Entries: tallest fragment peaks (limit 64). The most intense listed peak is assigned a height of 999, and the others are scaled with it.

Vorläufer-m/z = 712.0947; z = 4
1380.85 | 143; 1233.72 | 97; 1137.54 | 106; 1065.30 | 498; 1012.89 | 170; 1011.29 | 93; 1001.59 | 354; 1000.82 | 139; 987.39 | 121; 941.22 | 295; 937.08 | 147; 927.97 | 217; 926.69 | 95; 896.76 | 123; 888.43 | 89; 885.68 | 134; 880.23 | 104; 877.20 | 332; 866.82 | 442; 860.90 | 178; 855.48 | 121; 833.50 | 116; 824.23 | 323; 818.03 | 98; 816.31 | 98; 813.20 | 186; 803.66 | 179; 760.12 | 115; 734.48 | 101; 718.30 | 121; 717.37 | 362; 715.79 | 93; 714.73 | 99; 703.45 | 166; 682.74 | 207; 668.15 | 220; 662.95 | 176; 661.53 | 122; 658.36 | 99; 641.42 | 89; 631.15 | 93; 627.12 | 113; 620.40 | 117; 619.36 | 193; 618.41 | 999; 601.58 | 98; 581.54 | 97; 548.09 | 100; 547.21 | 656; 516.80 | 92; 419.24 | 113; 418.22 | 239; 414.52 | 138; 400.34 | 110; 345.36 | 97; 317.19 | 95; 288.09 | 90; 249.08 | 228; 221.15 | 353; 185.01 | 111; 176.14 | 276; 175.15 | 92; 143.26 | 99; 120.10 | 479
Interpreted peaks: imm. F (120.10), y1 (175.15), a2 (221.15), b2 (249.08), b3-H2O (288.09), y3 (317.19), y4 (418.22), y5 (547.21), y5 iso1 (548.09), y6 (618.41), y6 iso1 (619.36), y7 (717.37), y7 iso1 (718.30), y15++ (816.31), y25+++ (866.82), b19++ (1000.82), b20++ (1065.30), y12 (1233.72)
Candidate peptides:
1. FTGAPVDHADGFIHFSTAEQVAETAAR [99%]
Formula: C126H185N35O41
Calculated mass: 2844.3467 Da
Error: +1.0 ppm
Bonds covered: 10 of 26
Order taken from the database: F1-T2, G3-F12, I13-F15, S16-E19

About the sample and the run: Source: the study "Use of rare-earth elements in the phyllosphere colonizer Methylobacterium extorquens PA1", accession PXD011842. Organism(s): Methylorubrum extorquens PA1. Recorded for this sample: strain: PA1; material: bacterial cells. Enzymatic digestion was performed using trypsin. The spectra come from Orbitrap Fusion, and fragmentation was by HCD. Fragments were measured at unit resolution, so match them within 0.5 m/z.